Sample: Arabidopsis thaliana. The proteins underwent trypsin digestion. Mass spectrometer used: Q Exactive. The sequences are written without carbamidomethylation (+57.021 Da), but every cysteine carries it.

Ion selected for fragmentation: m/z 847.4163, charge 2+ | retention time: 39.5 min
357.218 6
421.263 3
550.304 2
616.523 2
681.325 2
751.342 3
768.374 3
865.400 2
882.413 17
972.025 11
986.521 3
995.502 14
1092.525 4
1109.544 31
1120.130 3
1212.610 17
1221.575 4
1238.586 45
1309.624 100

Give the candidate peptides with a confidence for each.
VDGIAENLNW(diox)EVFR
Probability correct: 90%
Alternatives: none found

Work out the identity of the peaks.
| m/z | ion |
|---|---|
| 421.263 | y3 |
| 550.304 | y4 |
| 768.374 | y5 |
| 882.413 | y6 |
| 995.502 | y7 |
| 1109.544 | y8 |
| 1238.586 | y9 |
| 1309.624 | y10 |
| 751.342 | y5-NH3 |
| 865.400 | y6-NH3 |
| 1092.525 | y8-NH3 |
| 1221.575 | y9-NH3 |
| 681.325 | b7-H2O |

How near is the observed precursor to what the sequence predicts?
The deviation from the calculated m/z of 847.4127 is +4.3 ppm.

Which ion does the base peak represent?
For m/z 1309.624, the assignment is y10: the last 10 residues (AENLNWEVFR), charge 1+.

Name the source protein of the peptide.
Phosphomethylpyrimidine synthase, chloroplastic (THIC, O82392), residues 292 to 305 (not unique: other genes encoding it, 3).